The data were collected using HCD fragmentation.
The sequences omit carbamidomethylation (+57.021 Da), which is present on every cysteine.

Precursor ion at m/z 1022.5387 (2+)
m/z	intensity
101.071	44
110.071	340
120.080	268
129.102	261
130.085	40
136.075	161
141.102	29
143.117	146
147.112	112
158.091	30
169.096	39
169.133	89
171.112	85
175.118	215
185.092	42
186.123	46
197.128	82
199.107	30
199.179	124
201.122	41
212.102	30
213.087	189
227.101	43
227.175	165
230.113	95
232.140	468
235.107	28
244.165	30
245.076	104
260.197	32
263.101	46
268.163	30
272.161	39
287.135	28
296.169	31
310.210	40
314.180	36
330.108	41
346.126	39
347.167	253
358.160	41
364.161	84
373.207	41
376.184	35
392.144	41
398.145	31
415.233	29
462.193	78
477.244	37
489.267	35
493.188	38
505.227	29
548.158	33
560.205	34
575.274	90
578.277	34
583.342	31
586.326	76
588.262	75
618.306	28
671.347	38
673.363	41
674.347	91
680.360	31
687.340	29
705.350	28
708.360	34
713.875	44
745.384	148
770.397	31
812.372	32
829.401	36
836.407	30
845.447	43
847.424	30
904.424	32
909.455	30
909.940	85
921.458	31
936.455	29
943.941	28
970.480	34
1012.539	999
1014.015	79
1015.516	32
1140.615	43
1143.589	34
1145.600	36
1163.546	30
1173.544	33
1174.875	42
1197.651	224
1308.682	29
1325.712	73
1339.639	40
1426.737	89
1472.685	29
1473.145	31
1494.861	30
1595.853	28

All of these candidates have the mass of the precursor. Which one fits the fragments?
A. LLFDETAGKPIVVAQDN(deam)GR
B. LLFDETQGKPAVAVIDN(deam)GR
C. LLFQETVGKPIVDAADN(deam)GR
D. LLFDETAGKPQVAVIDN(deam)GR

Select B (LLFDETQGKPAVAVIDN(deam)GR). How many b and y ions does each candidate match? 13 for A, 19 for B, 6 for C and 16 for D.

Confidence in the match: very strong
Fragment ions: 101.071 [imm. Q] | 120.080 [imm. F] | 141.102 [internal PA-CO] | 143.117 [internal AV-CO] | 158.091 [y1-NH3] | 169.096 [internal PA] | 171.112 [internal AV] | 175.118 [y1] | 186.123 [internal GK] | 199.179 [a2] | 212.102 [internal TQ-H2O] | 227.175 [b2] | 230.113 [internal TQ] | 232.140 [y2] | 235.107 [internal FD-CO] | 245.076 [internal DE] | 263.101 [internal FD] | 268.163 [internal PAV] | 287.135 [internal TQG] | 314.180 [internal QGK] | 346.126 [internal DET] | 347.167 [y3] | 376.184 [internal LFD] | 392.144 [internal FDE] | 462.193 [y4] | 489.267 [b4] | 493.188 [internal FDET] | 505.227 [internal LFDE] | 575.274 [y5] | 618.306 [b5] | 674.347 [y6] | 713.875 [y14²⁺] | 745.384 [y7] | 829.401 [b7-H2O] | 847.424 [b7] | 904.424 [b8] | 909.455 [y17²⁺] | 1012.539 [y10] | 1014.015 [p-NH3²⁺] | 1015.516 [b9-NH3] | 1140.615 [y11] | 1197.651 [y12] | 1308.682 [y13-NH3] | 1325.712 [y13] | 1426.737 [y14]